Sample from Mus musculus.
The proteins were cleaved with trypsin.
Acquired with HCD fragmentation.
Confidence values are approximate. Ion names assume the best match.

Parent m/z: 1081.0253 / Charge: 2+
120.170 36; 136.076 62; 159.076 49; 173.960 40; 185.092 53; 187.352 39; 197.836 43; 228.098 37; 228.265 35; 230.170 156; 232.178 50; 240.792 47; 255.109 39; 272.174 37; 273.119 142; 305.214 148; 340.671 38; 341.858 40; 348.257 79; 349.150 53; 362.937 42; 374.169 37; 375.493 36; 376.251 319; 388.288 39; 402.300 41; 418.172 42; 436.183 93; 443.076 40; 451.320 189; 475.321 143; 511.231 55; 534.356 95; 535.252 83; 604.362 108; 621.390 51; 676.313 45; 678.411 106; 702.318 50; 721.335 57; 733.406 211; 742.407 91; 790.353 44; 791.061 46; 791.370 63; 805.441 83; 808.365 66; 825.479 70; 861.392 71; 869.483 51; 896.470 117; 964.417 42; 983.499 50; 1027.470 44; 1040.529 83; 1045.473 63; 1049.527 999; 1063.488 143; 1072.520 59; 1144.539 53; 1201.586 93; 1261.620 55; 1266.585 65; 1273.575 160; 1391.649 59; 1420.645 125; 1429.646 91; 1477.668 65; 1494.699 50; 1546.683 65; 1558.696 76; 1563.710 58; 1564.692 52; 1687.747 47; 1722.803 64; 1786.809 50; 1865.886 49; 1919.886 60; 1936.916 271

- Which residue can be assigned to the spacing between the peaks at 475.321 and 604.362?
  Between the peaks lies a gap of 129.041, matching glutamate (E), for which the residue mass is 129.043.

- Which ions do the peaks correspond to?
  [(451.32, "y1 +K(tmtpro)"), (742.41, "y4 +GSM(ox)"), (376.25, "b1 +(tmtpro)-A"), (475.32, "b2 +V"), (604.36, "b3 +E"), (733.41, "b4 +E"), (896.47, "b5 +Y"), (983.50, "b6 +S"), (534.36, "y2-64"), (621.39, "y3-64"), (678.41, "y4-64"), (825.48, "y5-64"), (1201.59, "y8-64"), (348.26, "a1"), (1072.52, "precursor-17^2+"), (136.08, "imm(Y)"), (305.21, "tag ion")]

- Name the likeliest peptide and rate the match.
    (tmtpro)-AVEEYSC(cam)EFGSM(ox)K(tmtpro) (99%)

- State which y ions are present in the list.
  y1 and y4.